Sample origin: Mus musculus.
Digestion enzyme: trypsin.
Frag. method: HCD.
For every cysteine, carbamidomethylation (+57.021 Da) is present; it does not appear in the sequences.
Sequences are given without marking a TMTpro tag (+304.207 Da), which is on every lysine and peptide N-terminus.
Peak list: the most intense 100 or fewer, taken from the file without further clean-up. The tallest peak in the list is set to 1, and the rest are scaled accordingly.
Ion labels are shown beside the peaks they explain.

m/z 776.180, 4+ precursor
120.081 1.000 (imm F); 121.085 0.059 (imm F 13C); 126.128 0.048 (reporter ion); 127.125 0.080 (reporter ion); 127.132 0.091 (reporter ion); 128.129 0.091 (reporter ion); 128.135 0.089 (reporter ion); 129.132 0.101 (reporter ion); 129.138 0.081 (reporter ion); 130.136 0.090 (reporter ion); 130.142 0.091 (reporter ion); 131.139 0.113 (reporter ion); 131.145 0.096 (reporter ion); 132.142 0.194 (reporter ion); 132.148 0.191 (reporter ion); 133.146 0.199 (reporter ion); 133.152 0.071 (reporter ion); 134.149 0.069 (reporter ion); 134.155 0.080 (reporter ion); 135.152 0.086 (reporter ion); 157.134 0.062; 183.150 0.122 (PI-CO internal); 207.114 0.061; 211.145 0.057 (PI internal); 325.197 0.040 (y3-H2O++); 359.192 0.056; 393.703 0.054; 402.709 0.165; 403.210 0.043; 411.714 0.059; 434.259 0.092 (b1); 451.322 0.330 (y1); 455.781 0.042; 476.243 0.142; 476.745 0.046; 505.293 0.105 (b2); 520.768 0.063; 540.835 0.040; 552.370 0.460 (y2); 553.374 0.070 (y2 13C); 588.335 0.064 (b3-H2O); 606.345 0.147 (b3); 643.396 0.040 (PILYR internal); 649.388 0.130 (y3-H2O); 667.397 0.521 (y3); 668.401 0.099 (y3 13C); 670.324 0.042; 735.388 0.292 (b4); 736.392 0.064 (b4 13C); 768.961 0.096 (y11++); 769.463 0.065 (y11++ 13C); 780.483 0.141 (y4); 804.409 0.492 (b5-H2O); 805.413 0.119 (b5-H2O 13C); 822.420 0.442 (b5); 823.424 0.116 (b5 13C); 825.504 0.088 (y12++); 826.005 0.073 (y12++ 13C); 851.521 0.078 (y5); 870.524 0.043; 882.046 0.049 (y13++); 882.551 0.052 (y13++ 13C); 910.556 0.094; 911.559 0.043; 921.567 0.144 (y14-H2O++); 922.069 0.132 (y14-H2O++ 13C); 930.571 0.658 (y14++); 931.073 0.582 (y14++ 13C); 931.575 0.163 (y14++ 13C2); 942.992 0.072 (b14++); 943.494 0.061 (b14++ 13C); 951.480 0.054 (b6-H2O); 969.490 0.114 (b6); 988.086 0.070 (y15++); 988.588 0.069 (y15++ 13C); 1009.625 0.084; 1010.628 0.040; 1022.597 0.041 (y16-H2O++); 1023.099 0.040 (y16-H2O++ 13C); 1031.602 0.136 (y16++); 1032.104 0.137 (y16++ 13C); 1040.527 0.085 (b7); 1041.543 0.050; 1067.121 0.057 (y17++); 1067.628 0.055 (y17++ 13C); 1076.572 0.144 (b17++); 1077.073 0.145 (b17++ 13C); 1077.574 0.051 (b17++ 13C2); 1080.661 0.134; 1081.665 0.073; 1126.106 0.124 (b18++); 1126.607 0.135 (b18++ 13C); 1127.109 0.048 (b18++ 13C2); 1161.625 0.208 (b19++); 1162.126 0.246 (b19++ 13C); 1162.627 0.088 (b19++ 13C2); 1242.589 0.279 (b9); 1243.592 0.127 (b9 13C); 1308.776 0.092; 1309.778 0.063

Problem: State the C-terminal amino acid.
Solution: Lysine, i.e. K.

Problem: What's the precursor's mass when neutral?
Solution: Using (m/z − 1.00728) × 4, the mass is 3100.691 Da.

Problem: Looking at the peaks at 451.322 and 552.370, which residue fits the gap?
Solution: The spacing of 101.048 matches threonine (T), whose residue mass is 101.048.

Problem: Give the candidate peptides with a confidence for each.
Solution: EATESFASDPILYRPVAVALDTK
Confidence in the match: 0.99
Also possible: -

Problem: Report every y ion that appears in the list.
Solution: y1, y2, y3, y4, y5, y11, y12, y13, y14, y15, y16 and y17.

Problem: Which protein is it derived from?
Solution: Pyruvate kinase PKM (Pkm, P52480), residues 93 to 115.

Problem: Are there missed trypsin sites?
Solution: No missed sites.

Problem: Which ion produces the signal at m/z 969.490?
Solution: Ion: b6. m/z: 969.490. Corresponds to the first 6 residues (EATESF), charge 1+.